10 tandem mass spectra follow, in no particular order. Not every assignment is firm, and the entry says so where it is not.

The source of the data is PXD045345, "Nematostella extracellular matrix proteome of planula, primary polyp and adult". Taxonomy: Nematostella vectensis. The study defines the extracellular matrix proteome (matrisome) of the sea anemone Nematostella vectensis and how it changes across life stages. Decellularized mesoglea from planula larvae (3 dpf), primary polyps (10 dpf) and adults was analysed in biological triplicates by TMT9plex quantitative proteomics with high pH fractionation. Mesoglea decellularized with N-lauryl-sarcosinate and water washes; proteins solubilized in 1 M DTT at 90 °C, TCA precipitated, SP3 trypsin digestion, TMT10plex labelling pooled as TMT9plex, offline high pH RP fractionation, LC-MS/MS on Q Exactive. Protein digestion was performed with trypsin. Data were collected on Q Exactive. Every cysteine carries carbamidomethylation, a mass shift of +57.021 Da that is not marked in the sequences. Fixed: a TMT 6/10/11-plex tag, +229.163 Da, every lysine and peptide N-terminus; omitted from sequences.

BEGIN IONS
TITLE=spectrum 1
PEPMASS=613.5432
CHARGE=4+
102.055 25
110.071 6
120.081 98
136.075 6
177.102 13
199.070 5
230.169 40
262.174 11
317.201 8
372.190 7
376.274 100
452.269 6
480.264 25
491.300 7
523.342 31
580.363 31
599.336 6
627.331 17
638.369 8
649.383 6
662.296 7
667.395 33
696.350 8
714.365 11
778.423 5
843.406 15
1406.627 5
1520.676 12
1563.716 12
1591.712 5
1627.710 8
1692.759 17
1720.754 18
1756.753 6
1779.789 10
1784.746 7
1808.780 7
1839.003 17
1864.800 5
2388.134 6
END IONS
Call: SYFSEM(+15.99)TLLDGGAESGFK, carrying a calcium ion in place of two protons (+37.947 Da) at an undetermined site - 0.90
Measured neutral mass: 2450.144 Da
Fragment matches: y1 376.274, y2 523.342, y2++ 262.174, y3 580.363, y4 667.395, b1 317.201, b2 480.264, b3 627.331, b4 714.365, b5 843.406, b14 1784.746, y4-H2O 649.383, y5-H2O 778.423, y13-NH3 1591.712, y14-NH3 1720.754, b4-H2O 696.350, b10-CH4SO 1406.627, b12-CH4SO 1520.676, b16-CH4SO 1864.800, a2 452.269, a3 599.336, a14 1756.753, immonium E 102.055, immonium F 120.081, immonium Y 136.075, cleaved tag 230.169

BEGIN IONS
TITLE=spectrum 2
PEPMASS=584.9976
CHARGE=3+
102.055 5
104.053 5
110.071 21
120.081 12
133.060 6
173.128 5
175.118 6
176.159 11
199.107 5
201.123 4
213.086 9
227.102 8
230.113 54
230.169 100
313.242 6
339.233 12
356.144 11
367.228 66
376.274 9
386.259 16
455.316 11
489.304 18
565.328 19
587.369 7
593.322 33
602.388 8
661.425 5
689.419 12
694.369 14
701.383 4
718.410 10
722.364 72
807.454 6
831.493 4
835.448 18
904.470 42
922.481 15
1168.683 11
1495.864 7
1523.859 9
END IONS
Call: HPEELSLMKPN - 0.99
Mass error: +3.6 ppm | Intensity explained: 89% | Measured neutral mass: 1751.971 Da
Fragment matches: y1 133.060, y2 230.113, y3 587.369, y4 718.410, y5 831.493, b1 367.228, b3 593.322, b4 722.364, b5 835.448, b6 922.481, b9 1523.859, y2-NH3 213.086, y4-NH3 701.383, b6-H2O 904.470, a1 339.233, a3 565.328, a4 694.369, a5 807.454, a9 1495.864, internal LS-CO 173.128, internal PE-CO 199.107, internal LS 201.123, internal PE 227.102, internal PEE 356.144, internal KP 455.316, internal MK 489.304, internal LMK 602.388, internal SLMK 689.419, immonium E 102.055, immonium M 104.053, immonium H 110.071, cleaved tag 230.169

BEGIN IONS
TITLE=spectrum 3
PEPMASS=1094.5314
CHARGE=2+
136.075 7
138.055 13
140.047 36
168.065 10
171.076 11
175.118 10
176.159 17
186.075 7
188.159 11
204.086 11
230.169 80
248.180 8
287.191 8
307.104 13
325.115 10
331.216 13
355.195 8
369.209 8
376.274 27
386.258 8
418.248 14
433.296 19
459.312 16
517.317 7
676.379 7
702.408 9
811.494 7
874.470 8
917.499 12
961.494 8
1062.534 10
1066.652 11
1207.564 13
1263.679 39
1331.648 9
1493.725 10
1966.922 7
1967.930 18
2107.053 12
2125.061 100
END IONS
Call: TSVDLEW(+31.99)DSQGWM(+15.99)K - 0.30; alternatively TSVDLEW(+31.99)DSQGW(+15.99)MK - 0.05
Positional isomers that this scan does not fully resolve.
Measured neutral mass: 2187.048 Da
Fragment matches (top candidate): y1 376.274, b1 331.216, b2 418.248, b3 517.317, b6 874.470, b8 1207.564, y2-CH4SO 459.312, y4-CH4SO 702.408, y6-CH4SO 917.499, p-CH4SO++ 1062.534, cleaved tag 230.169

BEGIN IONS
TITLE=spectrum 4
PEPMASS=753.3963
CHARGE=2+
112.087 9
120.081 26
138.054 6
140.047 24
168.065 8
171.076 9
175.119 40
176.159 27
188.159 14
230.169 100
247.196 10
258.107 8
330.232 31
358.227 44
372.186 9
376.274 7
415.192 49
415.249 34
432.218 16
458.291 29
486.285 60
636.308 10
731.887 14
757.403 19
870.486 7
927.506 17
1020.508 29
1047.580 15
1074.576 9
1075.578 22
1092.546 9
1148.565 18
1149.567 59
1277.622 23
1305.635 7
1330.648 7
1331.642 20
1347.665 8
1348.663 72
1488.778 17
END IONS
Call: QGAP(+15.99)GTIGFP(+15.99)GSR - 0.70
Measured neutral mass: 1504.778 Da
Fragment matches: y1 175.119, y4 432.218, y6 636.308, y10 1020.508, y12 1148.565, b1 358.227, b2 415.249, b3 486.285, b6 757.403, b7 870.486, b8 927.506, b9 1074.576, y4-NH3 415.192, a1 330.232, a3 458.291, internal P(+15.99)G 171.076, internal P(+15.99)GS 258.107, immonium R-NH3 112.087, immonium F 120.081, cleaved tag 230.169

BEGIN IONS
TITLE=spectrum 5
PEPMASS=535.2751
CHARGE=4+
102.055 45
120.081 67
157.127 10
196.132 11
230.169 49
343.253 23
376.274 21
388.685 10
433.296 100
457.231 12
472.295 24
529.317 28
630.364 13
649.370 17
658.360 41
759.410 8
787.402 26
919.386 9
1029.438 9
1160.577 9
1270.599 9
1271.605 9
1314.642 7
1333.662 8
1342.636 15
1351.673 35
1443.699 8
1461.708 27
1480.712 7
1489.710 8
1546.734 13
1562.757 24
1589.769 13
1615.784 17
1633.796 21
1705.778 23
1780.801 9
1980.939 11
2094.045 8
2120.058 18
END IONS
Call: none found
Measured neutral mass: 2137.071 Da

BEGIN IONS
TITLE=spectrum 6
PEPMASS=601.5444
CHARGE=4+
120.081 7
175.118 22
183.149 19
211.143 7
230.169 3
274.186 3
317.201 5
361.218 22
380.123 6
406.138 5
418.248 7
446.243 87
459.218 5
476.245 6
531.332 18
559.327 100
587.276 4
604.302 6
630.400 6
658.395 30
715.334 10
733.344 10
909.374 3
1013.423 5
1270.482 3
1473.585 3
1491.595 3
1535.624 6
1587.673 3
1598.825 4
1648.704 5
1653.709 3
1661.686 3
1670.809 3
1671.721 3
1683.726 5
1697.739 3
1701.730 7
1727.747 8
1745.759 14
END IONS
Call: SELVPLFTNLSSDEQDSVR + a calcium ion in place of two protons (+37.947 Da) (site open) - 0.90
Measured neutral mass: 2402.148 Da
Fragment matches: y1 175.118, y2 274.186, y3 361.218, y4 476.245, y5 604.302, y6 733.344, y13 1535.624, y14 1648.704, y15 1745.759, b1 317.201, b2 446.243, b3 559.327, b4 658.395, b13 1670.809, y4-NH3 459.218, y5-NH3 587.276, y6-H2O 715.334, y11-NH3 1270.482, y15-H2O 1727.747, a2 418.248, a3 531.332, a4 630.400, internal PL-CO 183.149, internal PL 211.143, immonium F 120.081, cleaved tag 230.169

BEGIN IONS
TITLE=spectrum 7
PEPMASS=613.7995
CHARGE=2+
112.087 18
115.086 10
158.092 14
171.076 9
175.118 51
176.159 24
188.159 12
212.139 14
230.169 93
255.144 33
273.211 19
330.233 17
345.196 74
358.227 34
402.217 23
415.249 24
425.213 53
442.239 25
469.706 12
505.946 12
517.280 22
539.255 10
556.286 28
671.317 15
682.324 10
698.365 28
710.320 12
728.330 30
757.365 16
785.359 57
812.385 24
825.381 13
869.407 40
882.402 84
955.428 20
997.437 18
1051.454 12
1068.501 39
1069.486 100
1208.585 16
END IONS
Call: DGPDGNP(+15.99)GPR - 0.75
Measured neutral mass: 1225.584 Da
Fragment matches: y1 175.118, y4 442.239, y5 556.286, y7 728.330, y8 825.381, y9 882.402, b1 345.196, b2 402.217, b5 671.317, b6 785.359, b8 955.428, y1-NH3 158.092, y2-NH3 255.144, y4-NH3 425.213, y5-NH3 539.255, y7-H2O 710.320, a6 757.365, internal P(+15.99)G 171.076, immonium R-NH3 112.087, cleaved tag 230.169

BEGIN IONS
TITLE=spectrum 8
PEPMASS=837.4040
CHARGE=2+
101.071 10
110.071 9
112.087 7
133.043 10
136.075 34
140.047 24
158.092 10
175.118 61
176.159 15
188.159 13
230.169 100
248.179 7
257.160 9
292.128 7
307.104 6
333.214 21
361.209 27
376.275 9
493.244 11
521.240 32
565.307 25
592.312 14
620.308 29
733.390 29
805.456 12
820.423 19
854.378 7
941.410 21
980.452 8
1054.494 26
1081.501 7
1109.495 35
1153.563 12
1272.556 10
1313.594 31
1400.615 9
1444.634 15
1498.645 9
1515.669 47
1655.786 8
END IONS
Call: MCVLSCEYQVR - 0.99
Mass error: -0.2 ppm | Intensity explained: 78% | Measured neutral mass: 1672.793 Da
Fragment matches: y1 175.118, y4 565.307, y6 854.378, y7 941.410, y8 1054.494, y9 1153.563, y10 1313.594, b1 361.209, b2 521.240, b3 620.308, b4 733.390, b5 820.423, b6 980.452, b7 1109.495, b8 1272.556, b9 1400.615, y1-NH3 158.092, y2-NH3 257.160, a1 333.214, a2 493.244, a3 592.312, a7 1081.501, internal YQ 292.128, immonium Q 101.071, immonium R-NH3 112.087, immonium C(cam) 133.043, immonium Y 136.075, cleaved tag 230.169

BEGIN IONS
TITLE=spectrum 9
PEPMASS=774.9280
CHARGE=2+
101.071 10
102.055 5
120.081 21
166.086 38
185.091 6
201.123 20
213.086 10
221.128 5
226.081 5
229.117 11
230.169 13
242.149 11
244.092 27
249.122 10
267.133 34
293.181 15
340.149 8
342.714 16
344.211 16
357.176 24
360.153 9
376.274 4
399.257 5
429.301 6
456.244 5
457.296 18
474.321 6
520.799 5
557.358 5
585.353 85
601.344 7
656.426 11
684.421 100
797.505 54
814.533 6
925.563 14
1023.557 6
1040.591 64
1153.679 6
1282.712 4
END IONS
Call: NLQVLQDLETF - 0.99
Mass error: +1.1 ppm | Intensity explained: 85% | Measured neutral mass: 1547.841 Da
Fragment matches: y1 166.086, y2 267.133, b1 344.211, b2 457.296, b3 585.353, b4 684.421, b5 797.505, b6 925.563, b7 1040.591, b8 1153.679, b9 1282.712, y2-H2O 249.122, b7-NH3 1023.557, a2 429.301, a3 557.358, a4 656.426, internal DL-CO 201.123, internal DL 229.117, internal LQ 242.149, internal QD 244.092, internal LQD 357.176, internal VLQD 456.244, immonium Q 101.071, immonium E 102.055, immonium F 120.081, cleaved tag 230.169

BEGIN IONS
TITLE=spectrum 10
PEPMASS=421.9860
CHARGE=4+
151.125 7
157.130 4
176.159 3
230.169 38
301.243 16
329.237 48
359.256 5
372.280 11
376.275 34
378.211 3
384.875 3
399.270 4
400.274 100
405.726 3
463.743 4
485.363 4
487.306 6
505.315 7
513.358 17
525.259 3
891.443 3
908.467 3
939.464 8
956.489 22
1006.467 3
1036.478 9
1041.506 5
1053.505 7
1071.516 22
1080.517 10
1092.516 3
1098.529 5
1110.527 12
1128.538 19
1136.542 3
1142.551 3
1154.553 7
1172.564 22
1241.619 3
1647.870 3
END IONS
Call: VALTDNSIVEK with a calcium ion in place of two protons (+37.947 Da) (unlocalised) - 0.90
Measured neutral mass: 1683.915 Da
Fragment matches: y1 376.275, y4++ 378.211, y6 956.489, y7 1071.516, y8 1172.564, b1 329.237, b2 400.274, b3 513.358, y6-NH3 939.464, y7-H2O 1053.505, y8-H2O 1154.553, a1 301.243, a2 372.280, a3 485.363, cleaved tag 230.169